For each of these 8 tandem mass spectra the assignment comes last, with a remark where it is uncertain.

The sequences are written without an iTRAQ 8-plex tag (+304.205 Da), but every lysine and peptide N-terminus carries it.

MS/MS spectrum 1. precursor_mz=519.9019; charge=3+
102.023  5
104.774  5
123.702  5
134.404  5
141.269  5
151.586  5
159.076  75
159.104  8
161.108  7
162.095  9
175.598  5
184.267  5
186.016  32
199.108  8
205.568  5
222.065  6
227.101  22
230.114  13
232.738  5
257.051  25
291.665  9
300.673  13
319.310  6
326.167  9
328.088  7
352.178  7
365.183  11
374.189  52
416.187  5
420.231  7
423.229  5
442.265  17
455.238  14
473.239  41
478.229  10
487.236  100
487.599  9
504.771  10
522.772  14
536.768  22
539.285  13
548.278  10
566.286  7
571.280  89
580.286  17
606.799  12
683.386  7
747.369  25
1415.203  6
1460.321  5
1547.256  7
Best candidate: HGTM[+15.9949]PEVSAAAS[+79.9663], probability 95%
Elemental formula: C54[13C]7H101N17[15N]O25PS | Cleavages seen: 9 of 11
What each peak is:
102.023  5 = unassigned
104.774  5 = unassigned
123.702  5 = unassigned
134.404  5 = unassigned
141.269  5 = unassigned
151.586  5 = unassigned
159.076  75 = y2-H3PO4
159.104  8 = unassigned
161.108  7 = unassigned
162.095  9 = unassigned
175.598  5 = unassigned
184.267  5 = unassigned
186.016  32 = y1
199.108  8 = PE-CO internal
205.568  5 = unassigned
222.065  6 = unassigned
227.101  22 = PE internal
230.114  13 = y3-H3PO4
232.738  5 = unassigned
257.051  25 = y2
291.665  9 = b3-H2O^2
300.673  13 = b3^2
319.310  6 = unassigned
326.167  9 = PEV internal
328.088  7 = y3
352.178  7 = unassigned
365.183  11 = b4-H2O^2
374.189  52 = b4^2
416.187  5 = unassigned
420.231  7 = unassigned
423.229  5 = unassigned
442.265  17 = b1
455.238  14 = unassigned
473.239  41 = unassigned
478.229  10 = b6-H2O^2
487.236  100 = b6^2
487.599  9 = unassigned
504.771  10 = unassigned
522.772  14 = unassigned
536.768  22 = b7^2
539.285  13 = unassigned
548.278  10 = unassigned
566.286  7 = unassigned
571.280  89 = b8-H2O^2
580.286  17 = b8^2
606.799  12 = b9-H2O^2
683.386  7 = unassigned
747.369  25 = b4
1415.203  6 = unassigned
1460.321  5 = unassigned
1547.256  7 = unassigned

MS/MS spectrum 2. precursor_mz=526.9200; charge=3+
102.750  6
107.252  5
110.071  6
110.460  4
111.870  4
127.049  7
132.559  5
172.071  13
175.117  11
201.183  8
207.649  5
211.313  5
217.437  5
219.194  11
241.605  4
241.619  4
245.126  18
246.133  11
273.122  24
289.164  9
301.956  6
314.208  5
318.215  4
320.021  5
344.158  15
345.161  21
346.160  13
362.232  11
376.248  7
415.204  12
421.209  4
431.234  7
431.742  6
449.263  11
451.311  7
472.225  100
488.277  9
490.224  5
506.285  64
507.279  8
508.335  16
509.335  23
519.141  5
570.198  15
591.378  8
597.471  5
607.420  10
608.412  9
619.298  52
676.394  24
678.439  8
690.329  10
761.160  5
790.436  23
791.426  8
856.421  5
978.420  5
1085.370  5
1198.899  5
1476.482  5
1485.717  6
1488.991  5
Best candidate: GSGIGNAFGGS[+79.9663]NR isolated at M+1, probability 99%
Elemental formula: C55[13C]7H101N21[15N]O24P | Cleavages seen: 8 of 12
What each peak is:
102.750  6 = unassigned
107.252  5 = unassigned
110.071  6 = unassigned
110.460  4 = unassigned
111.870  4 = unassigned
127.049  7 = unassigned
132.559  5 = unassigned
172.071  13 = GN internal
175.117  11 = y1
201.183  8 = unassigned
207.649  5 = unassigned
211.313  5 = unassigned
217.437  5 = unassigned
219.194  11 = unassigned
241.605  4 = unassigned
241.619  4 = unassigned
245.126  18 = unassigned
246.133  11 = unassigned
273.122  24 = unassigned
289.164  9 = y2
301.956  6 = unassigned
314.208  5 = unassigned
318.215  4 = unassigned
320.021  5 = unassigned
344.158  15 = unassigned
345.161  21 = unassigned
346.160  13 = unassigned
362.232  11 = b1
376.248  7 = unassigned
415.204  12 = y4-H3PO4
421.209  4 = unassigned
431.234  7 = unassigned
431.742  6 = unassigned
449.263  11 = b2
451.311  7 = unassigned
472.225  100 = y5-H3PO4
488.277  9 = b3-H2O
490.224  5 = unassigned
506.285  64 = b3
507.279  8 = unassigned
508.335  16 = unassigned
509.335  23 = unassigned
519.141  5 = unassigned
570.198  15 = y5
591.378  8 = unassigned
597.471  5 = unassigned
607.420  10 = unassigned
608.412  9 = unassigned
619.298  52 = y6-H3PO4
676.394  24 = b5
678.439  8 = unassigned
690.329  10 = y7-H3PO4
761.160  5 = unassigned
790.436  23 = b6
791.426  8 = unassigned
856.421  5 = unassigned
978.420  5 = unassigned
1085.370  5 = unassigned
1198.899  5 = unassigned
1476.482  5 = unassigned
1485.717  6 = unassigned
1488.991  5 = unassigned

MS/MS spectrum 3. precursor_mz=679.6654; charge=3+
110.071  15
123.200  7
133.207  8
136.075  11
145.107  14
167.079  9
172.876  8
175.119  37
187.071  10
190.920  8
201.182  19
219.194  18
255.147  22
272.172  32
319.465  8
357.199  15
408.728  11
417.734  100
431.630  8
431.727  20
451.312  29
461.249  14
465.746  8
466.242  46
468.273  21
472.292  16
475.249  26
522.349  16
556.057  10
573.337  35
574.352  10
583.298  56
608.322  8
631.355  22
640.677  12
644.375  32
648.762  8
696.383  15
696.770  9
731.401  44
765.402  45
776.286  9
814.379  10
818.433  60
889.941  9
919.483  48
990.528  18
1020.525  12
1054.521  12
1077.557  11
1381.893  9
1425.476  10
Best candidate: YN[+0.9840]IS[+79.9663]PSATSSATSIPR, probability 90%
Elemental formula: C77[13C]7H138N22[15N]O33P | Cleavages seen: 13 of 15
What each peak is:
110.071  15 = unassigned
123.200  7 = unassigned
133.207  8 = unassigned
136.075  11 = imm. Y
145.107  14 = unassigned
167.079  9 = unassigned
172.876  8 = unassigned
175.119  37 = y1
187.071  10 = unassigned
190.920  8 = unassigned
201.182  19 = unassigned
219.194  18 = unassigned
255.147  22 = y2-NH3
272.172  32 = y2
319.465  8 = unassigned
357.199  15 = y7-H2O^2
408.728  11 = unassigned
417.734  100 = unassigned
431.630  8 = unassigned
431.727  20 = unassigned
451.312  29 = unassigned
461.249  14 = unassigned
465.746  8 = unassigned
466.242  46 = unassigned
468.273  21 = b1
472.292  16 = y4
475.249  26 = unassigned
522.349  16 = unassigned
556.057  10 = unassigned
573.337  35 = y5
574.352  10 = unassigned
583.298  56 = b2
608.322  8 = unassigned
631.355  22 = unassigned
640.677  12 = unassigned
644.375  32 = y6
648.762  8 = unassigned
696.383  15 = b3
696.770  9 = unassigned
731.401  44 = y7
765.402  45 = b4-H3PO4
776.286  9 = unassigned
814.379  10 = unassigned
818.433  60 = y8
889.941  9 = unassigned
919.483  48 = y9
990.528  18 = y10
1020.525  12 = b7-H3PO4
1054.521  12 = unassigned
1077.557  11 = y11
1381.893  9 = unassigned
1425.476  10 = unassigned

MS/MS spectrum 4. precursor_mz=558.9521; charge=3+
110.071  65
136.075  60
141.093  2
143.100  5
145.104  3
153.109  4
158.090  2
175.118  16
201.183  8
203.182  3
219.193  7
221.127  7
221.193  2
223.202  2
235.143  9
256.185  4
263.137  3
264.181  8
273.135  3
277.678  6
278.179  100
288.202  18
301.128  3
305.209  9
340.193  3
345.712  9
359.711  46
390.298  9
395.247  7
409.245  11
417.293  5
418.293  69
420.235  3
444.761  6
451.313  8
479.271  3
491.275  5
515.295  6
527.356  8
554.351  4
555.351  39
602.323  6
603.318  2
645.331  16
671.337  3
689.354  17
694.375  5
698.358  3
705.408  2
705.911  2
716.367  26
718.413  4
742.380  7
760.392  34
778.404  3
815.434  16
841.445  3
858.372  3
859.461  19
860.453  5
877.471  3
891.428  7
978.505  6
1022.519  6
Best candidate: IHYVASSGTS[+79.9663]LR, probability 80%; else IHYVASSGT[+79.9663]SLR, probability 10%; else IHYVASS[+79.9663]GTSLR, probability 5%
What each peak is, taking the likeliest candidate:
110.071  65 = imm. H
136.075  60 = imm. Y
141.093  2 = unassigned
143.100  5 = unassigned
145.104  3 = unassigned
153.109  4 = unassigned
158.090  2 = y1-NH3
175.118  16 = y1
201.183  8 = unassigned
203.182  3 = unassigned
219.193  7 = unassigned
221.127  7 = unassigned
221.193  2 = unassigned
223.202  2 = unassigned
235.143  9 = YV-CO internal
256.185  4 = unassigned
263.137  3 = YV internal
264.181  8 = unassigned
273.135  3 = HY-CO internal
277.678  6 = unassigned
278.179  100 = b2^2
288.202  18 = y2
301.128  3 = HY internal
305.209  9 = intact tag
340.193  3 = unassigned
345.712  9 = unassigned
359.711  46 = b3^2
390.298  9 = a1
395.247  7 = unassigned
409.245  11 = b4^2
417.293  5 = unassigned
418.293  69 = b1
420.235  3 = unassigned
444.761  6 = b5^2
451.313  8 = unassigned
479.271  3 = b6-H2O^2
491.275  5 = unassigned
515.295  6 = y5-H3PO4
527.356  8 = a2
554.351  4 = unassigned
555.351  39 = b2
602.323  6 = y6-H3PO4
603.318  2 = unassigned
645.331  16 = b10-H3PO4^2
671.337  3 = unassigned
689.354  17 = y7-H3PO4
694.375  5 = unassigned
698.358  3 = unassigned
705.408  2 = unassigned
705.911  2 = unassigned
716.367  26 = unassigned
718.413  4 = b3
742.380  7 = unassigned
760.392  34 = y8-H3PO4
778.404  3 = unassigned
815.434  16 = unassigned
841.445  3 = unassigned
858.372  3 = y8
859.461  19 = y9-H3PO4
860.453  5 = unassigned
877.471  3 = unassigned
891.428  7 = unassigned
978.505  6 = unassigned
1022.519  6 = y10-H3PO4

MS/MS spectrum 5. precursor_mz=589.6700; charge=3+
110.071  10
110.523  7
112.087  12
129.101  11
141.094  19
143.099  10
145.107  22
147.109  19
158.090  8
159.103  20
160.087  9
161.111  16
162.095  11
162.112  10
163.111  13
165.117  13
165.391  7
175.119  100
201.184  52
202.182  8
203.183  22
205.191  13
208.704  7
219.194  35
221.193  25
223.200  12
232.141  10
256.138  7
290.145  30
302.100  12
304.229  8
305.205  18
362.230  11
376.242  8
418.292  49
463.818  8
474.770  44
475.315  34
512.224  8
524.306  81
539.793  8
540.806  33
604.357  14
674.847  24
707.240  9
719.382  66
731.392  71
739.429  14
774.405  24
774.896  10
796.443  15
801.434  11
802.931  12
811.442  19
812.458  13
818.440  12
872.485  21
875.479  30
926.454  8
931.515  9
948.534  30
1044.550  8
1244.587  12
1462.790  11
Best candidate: LGEDVPKEDR isolated at M+1, probability 99%
Elemental formula: C62[13C]14H128N20[15N]2O25 | Cleavages seen: 7 of 9
What each peak is:
110.071  10 = unassigned
110.523  7 = unassigned
112.087  12 = imm. R-NH3
129.101  11 = unassigned
141.094  19 = unassigned
143.099  10 = unassigned
145.107  22 = unassigned
147.109  19 = unassigned
158.090  8 = y1-NH3
159.103  20 = unassigned
160.087  9 = unassigned
161.111  16 = unassigned
162.095  11 = unassigned
162.112  10 = unassigned
163.111  13 = unassigned
165.117  13 = unassigned
165.391  7 = unassigned
175.119  100 = y1
201.184  52 = unassigned
202.182  8 = unassigned
203.183  22 = unassigned
205.191  13 = unassigned
208.704  7 = unassigned
219.194  35 = unassigned
221.193  25 = unassigned
223.200  12 = unassigned
232.141  10 = unassigned
256.138  7 = unassigned
290.145  30 = y2
302.100  12 = unassigned
304.229  8 = unassigned
305.205  18 = unassigned
362.230  11 = unassigned
376.242  8 = unassigned
418.292  49 = b1
463.818  8 = unassigned
474.770  44 = y5^2
475.315  34 = b2
512.224  8 = unassigned
524.306  81 = y6^2
539.793  8 = unassigned
540.806  33 = unassigned
604.357  14 = b3
674.847  24 = y9^2
707.240  9 = unassigned
719.382  66 = b4
731.392  71 = unassigned
739.429  14 = unassigned
774.405  24 = unassigned
774.896  10 = unassigned
796.443  15 = b9^2
801.434  11 = unassigned
802.931  12 = unassigned
811.442  19 = unassigned
812.458  13 = unassigned
818.440  12 = b5
872.485  21 = unassigned
875.479  30 = unassigned
926.454  8 = unassigned
931.515  9 = y5-NH3
948.534  30 = y5
1044.550  8 = unassigned
1244.587  12 = unassigned
1462.790  11 = unassigned

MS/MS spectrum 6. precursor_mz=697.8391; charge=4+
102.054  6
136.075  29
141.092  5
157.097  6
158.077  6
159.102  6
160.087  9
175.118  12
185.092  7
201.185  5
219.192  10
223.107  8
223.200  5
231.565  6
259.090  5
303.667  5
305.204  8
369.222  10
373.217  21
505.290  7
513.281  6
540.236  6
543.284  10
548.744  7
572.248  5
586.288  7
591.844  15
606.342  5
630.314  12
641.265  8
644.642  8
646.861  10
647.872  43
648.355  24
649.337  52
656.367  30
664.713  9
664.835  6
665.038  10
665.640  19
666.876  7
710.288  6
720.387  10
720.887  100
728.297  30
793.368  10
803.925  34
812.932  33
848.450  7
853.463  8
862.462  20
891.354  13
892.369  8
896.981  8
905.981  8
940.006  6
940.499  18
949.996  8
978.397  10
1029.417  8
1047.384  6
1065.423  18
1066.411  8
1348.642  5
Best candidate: EATSGKQ[+0.9840]EPSVSSYST[+79.9663]SPTR, probability 90%
Elemental formula: C100[13C]14H187N30[15N]2O46P | Cleavages seen: 13 of 19
What each peak is:
102.054  6 = imm. E
136.075  29 = imm. Y
141.092  5 = unassigned
157.097  6 = PS-CO internal
158.077  6 = unassigned
159.102  6 = unassigned
160.087  9 = unassigned
175.118  12 = y1
185.092  7 = PS internal
201.185  5 = unassigned
219.192  10 = unassigned
223.107  8 = unassigned
223.200  5 = unassigned
231.565  6 = unassigned
259.090  5 = Q[+0.9840]E internal
303.667  5 = unassigned
305.204  8 = unassigned
369.222  10 = unassigned
373.217  21 = y3
505.290  7 = b2
513.281  6 = unassigned
540.236  6 = unassigned
543.284  10 = y5-H3PO4
548.744  7 = unassigned
572.248  5 = unassigned
586.288  7 = unassigned
591.844  15 = b6^2
606.342  5 = b3
630.314  12 = y6-H3PO4
641.265  8 = y5
644.642  8 = unassigned
646.861  10 = unassigned
647.872  43 = unassigned
648.355  24 = unassigned
649.337  52 = unassigned
656.367  30 = b7^2
664.713  9 = unassigned
664.835  6 = unassigned
665.038  10 = unassigned
665.640  19 = unassigned
666.876  7 = unassigned
710.288  6 = y6-H2O
720.387  10 = unassigned
720.887  100 = b8^2
728.297  30 = y6
793.368  10 = y7-H3PO4
803.925  34 = b10-H2O^2
812.932  33 = b10^2
848.450  7 = unassigned
853.463  8 = b11-H2O^2
862.462  20 = b11^2
891.354  13 = y7
892.369  8 = unassigned
896.981  8 = b12-H2O^2
905.981  8 = b12^2
940.006  6 = unassigned
940.499  18 = b13-H2O^2
949.996  8 = unassigned
978.397  10 = y8
1029.417  8 = unassigned
1047.384  6 = unassigned
1065.423  18 = y9
1066.411  8 = unassigned
1348.642  5 = unassigned

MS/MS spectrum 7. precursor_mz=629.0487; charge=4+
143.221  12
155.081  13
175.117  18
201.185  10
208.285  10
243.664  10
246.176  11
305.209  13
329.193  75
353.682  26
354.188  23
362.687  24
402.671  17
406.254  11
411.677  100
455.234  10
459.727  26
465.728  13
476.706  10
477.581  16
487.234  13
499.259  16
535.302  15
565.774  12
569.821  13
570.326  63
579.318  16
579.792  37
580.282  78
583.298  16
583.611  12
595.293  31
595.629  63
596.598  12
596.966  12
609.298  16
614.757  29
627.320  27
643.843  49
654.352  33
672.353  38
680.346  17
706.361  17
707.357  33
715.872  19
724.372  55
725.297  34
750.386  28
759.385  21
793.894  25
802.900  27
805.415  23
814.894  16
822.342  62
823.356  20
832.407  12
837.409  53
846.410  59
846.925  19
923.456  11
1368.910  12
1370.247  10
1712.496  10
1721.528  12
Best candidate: TQ[+0.9840]GDKM[+15.9949]GSSSSPGAT[+79.9663]SPGR, probability 90%
Elemental formula: C84[13C]14H166N29[15N]2O41PS | Cleavages seen: 14 of 18
What each peak is:
143.221  12 = unassigned
155.081  13 = PG internal
175.117  18 = y1
201.185  10 = unassigned
208.285  10 = unassigned
243.664  10 = unassigned
246.176  11 = unassigned
305.209  13 = intact tag
329.193  75 = y3
353.682  26 = unassigned
354.188  23 = unassigned
362.687  24 = y8-H3PO4^2
402.671  17 = y8-H2O^2
406.254  11 = b1
411.677  100 = y8^2
455.234  10 = unassigned
459.727  26 = unassigned
465.728  13 = unassigned
476.706  10 = unassigned
477.581  16 = unassigned
487.234  13 = unassigned
499.259  16 = y5-H3PO4
535.302  15 = b2
565.774  12 = unassigned
569.821  13 = unassigned
570.326  63 = b5^2
579.318  16 = unassigned
579.792  37 = unassigned
580.282  78 = unassigned
583.298  16 = unassigned
583.611  12 = unassigned
595.293  31 = unassigned
595.629  63 = unassigned
596.598  12 = unassigned
596.966  12 = unassigned
609.298  16 = unassigned
614.757  29 = unassigned
627.320  27 = y7-H3PO4
643.843  49 = b6^2
654.352  33 = unassigned
672.353  38 = b7^2
680.346  17 = unassigned
706.361  17 = unassigned
707.357  33 = b4
715.872  19 = b8^2
724.372  55 = y8-H3PO4
725.297  34 = y7
750.386  28 = b9-H2O^2
759.385  21 = b9^2
793.894  25 = b10-H2O^2
802.900  27 = b10^2
805.415  23 = unassigned
814.894  16 = unassigned
822.342  62 = y8
823.356  20 = unassigned
832.407  12 = unassigned
837.409  53 = b11-H2O^2
846.410  59 = b11^2
846.925  19 = unassigned
923.456  11 = b13^2
1368.910  12 = unassigned
1370.247  10 = unassigned
1712.496  10 = unassigned
1721.528  12 = unassigned

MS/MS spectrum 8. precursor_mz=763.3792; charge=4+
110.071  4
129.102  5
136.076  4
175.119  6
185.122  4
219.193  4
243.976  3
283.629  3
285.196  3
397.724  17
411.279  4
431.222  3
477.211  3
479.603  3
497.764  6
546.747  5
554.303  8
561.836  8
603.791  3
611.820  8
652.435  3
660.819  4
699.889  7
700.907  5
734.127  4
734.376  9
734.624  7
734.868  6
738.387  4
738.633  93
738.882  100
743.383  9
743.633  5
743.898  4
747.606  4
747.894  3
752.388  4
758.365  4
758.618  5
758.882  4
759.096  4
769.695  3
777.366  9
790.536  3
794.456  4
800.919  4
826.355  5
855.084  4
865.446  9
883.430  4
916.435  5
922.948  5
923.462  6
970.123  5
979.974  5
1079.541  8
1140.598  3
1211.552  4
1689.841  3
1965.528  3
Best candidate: RSYT[+79.9663]AELDESDFETAEKITR isolated at M+1, probability 50%; else RS[+79.9663]YTAELDESDFETAEKITR isolated at M+1, probability 40%
What each peak is, taking the likeliest candidate:
110.071  4 = unassigned
129.102  5 = unassigned
136.076  4 = imm. Y
175.119  6 = y1
185.122  4 = unassigned
219.193  4 = unassigned
243.976  3 = unassigned
283.629  3 = unassigned
285.196  3 = unassigned
397.724  17 = b4-H3PO4^2
411.279  4 = y4^2
431.222  3 = unassigned
477.211  3 = unassigned
479.603  3 = unassigned
497.764  6 = b6-H3PO4^2
546.747  5 = b6^2
554.303  8 = b7-H3PO4^2
561.836  8 = y7^2
603.791  3 = unassigned
611.820  8 = b8-H3PO4^2
652.435  3 = unassigned
660.819  4 = b8^2
699.889  7 = y9^2
700.907  5 = unassigned
734.127  4 = unassigned
734.376  9 = unassigned
734.624  7 = unassigned
734.868  6 = unassigned
738.387  4 = unassigned
738.633  93 = precursor-H3PO4^4
738.882  100 = precursor-H3PO4^4 13C
743.383  9 = unassigned
743.633  5 = unassigned
743.898  4 = unassigned
747.606  4 = unassigned
747.894  3 = unassigned
752.388  4 = unassigned
758.365  4 = unassigned
758.618  5 = precursor-H2O^4
758.882  4 = precursor-NH3^4
759.096  4 = unassigned
769.695  3 = unassigned
777.366  9 = b11-H3PO4^2
790.536  3 = unassigned
794.456  4 = b4-H3PO4
800.919  4 = y11^2
826.355  5 = b11^2
855.084  4 = unassigned
865.446  9 = y12^2
883.430  4 = unassigned
916.435  5 = unassigned
922.948  5 = y13^2
923.462  6 = unassigned
970.123  5 = unassigned
979.974  5 = unassigned
1079.541  8 = y16^2
1140.598  3 = unassigned
1211.552  4 = unassigned
1689.841  3 = unassigned
1965.528  3 = unassigned

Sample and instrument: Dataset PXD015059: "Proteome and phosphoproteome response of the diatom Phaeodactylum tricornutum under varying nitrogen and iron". The origin of the sample is Phaeodactylum tricornutum. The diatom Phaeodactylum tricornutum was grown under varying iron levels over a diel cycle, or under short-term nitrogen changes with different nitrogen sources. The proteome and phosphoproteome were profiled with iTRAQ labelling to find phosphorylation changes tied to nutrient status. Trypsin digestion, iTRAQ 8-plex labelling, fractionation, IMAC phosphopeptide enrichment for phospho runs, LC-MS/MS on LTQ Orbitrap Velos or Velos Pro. Proteolytic enzyme: trypsin. Acquisition was done on LTQ Orbitrap Velos.